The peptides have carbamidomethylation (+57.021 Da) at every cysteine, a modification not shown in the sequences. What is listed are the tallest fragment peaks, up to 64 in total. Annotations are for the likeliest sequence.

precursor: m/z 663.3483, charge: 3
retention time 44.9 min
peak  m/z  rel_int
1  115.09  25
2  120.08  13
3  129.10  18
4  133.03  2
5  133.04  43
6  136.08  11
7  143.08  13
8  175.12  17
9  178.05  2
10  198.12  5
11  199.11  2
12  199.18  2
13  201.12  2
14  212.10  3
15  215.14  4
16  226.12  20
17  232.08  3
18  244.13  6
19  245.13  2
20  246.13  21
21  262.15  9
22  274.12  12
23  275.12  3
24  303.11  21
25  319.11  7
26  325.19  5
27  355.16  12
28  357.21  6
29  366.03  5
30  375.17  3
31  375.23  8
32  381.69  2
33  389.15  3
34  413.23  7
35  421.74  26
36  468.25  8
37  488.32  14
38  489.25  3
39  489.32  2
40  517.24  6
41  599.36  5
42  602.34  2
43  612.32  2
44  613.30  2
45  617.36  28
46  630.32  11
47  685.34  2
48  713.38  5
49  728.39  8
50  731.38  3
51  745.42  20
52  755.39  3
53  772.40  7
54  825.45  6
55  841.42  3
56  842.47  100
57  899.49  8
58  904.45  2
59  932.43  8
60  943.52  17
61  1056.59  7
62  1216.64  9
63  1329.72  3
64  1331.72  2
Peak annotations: a2 (115.09) | imm(C(cam)) (133.04) | b2 (143.08) | y1 (175.12) | int(PQ-CO) (198.12) | int(TP) (199.11) | int(LS) (201.12) | int(IT) (215.14) | int(PQ) (226.12) | int(AC) (232.08) | int(DK) (244.13) | y2-NH3 (245.13) | int(CI-CO) (246.13) | y2 (262.15) | int(CI) (274.12) | a3 (275.12) | b3 (303.11) | int(PQE) (355.16) | int(IDK) (357.21) | int(CIT) (375.17) | y3 (375.23) | int(CID) (389.15) | y7-NH3²⁺ (413.23) | y7²⁺ (421.74) | int(PQEL) (468.25) | y4 (488.32) | int(CIDK) (517.24) | y5-H2O (599.36) | b11-H2O²⁺ (613.30) | y5 (617.36) | y6-NH3 (728.39) | y6 (745.42) | b7 (772.40) | y7-NH3 (825.45) | y7 (842.47) | b8 (932.43) | y8 (943.52) | y9 (1056.59) | y10 (1216.64) | y11 (1329.72)
Putative IDs: {"AACIDKLCITPQELLSR": "confident"}
PTMs: only the fixed ones
Molecular formula: C84H146N24O27S2
Calculated mass: 1987.0231 Da
Share of listed intensity explained: 81%
Cleavages seen: 13 of 16
Organism: Homo sapiens

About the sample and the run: The biological material was derived from Homo sapiens. Sample details: material: ejaculated spermatozoa. The proteins had been digested by trypsin. These are HCD spectra.